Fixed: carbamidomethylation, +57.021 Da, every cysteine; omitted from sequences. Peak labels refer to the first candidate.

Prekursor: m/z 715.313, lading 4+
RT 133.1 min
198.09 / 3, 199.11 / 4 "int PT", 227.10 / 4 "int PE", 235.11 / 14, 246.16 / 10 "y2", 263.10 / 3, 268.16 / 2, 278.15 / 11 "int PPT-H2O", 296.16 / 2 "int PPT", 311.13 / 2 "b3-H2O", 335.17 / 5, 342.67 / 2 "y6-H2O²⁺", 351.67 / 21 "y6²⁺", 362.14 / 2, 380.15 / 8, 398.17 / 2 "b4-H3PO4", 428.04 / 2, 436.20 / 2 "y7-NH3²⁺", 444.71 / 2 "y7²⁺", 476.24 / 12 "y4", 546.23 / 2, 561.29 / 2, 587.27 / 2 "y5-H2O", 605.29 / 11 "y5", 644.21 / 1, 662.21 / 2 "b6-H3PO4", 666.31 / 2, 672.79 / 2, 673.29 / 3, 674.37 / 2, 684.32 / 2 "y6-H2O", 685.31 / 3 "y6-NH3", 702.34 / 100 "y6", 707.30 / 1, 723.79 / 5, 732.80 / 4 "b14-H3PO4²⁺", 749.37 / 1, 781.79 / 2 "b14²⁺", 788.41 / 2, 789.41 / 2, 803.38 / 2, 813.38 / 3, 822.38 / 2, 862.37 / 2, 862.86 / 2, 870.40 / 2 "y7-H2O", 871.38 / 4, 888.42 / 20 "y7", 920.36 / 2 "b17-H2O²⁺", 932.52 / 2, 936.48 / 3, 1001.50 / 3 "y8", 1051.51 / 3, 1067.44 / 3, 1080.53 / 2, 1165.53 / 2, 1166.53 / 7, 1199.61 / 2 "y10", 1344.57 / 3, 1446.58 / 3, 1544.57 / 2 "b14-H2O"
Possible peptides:
1) EAQS(+79.97)PS(+79.97)PPHPVSMGPPTLWPETEAR (0.65)
2) EAQS(+79.97)PSPPHPVS(+79.97)MGPPTLWPETEAR (0.15)
3) EAQSPS(+79.97)PPHPVS(+79.97)MGPPTLWPETEAR (0.05)
These differ only in where the modification sits.
Organism: Macaca mulatta
Measured neutral mass: 2857.223 Da

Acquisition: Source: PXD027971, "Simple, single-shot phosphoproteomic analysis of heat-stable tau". Species in the dataset: Macaca mulatta and Rattus norvegicus. Conditions of this sample: material: dorsolateral prefrontal cortex; time: 28.6 years of age; age group: aged; extract: heat-stable fraction, TiO2 phosphopeptide enrichment. Digested with trypsin. The instrument was Q Exactive.